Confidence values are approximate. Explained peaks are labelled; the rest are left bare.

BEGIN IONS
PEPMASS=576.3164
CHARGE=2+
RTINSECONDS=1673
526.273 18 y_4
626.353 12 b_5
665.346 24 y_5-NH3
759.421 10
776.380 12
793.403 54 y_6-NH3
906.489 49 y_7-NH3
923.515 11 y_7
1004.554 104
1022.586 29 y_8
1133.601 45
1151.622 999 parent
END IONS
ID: EVLQRFRGF - very likely
Chemical formula: C53H82N16O13
Theoretical neutral mass: 1150.6247 Da
Explained intensity: 87%
Bond coverage: 3 of 8
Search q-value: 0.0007
From protein: Xaa-Pro dipeptidase (PEPD, P12955)
Location: 438-446
Precursor neutral mass: 1150.618 Da

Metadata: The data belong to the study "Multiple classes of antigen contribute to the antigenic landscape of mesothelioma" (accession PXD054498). The sample is from Homo sapiens. The sample: material: pleural effusion cells; clinical group: epithelioid malignant pleural mesothelioma; extract: HLA class I peptides (W6/32 immunoprecipitation). The samples were not digested with a protease. Spectra from Bruker Daltonics timsTOF series.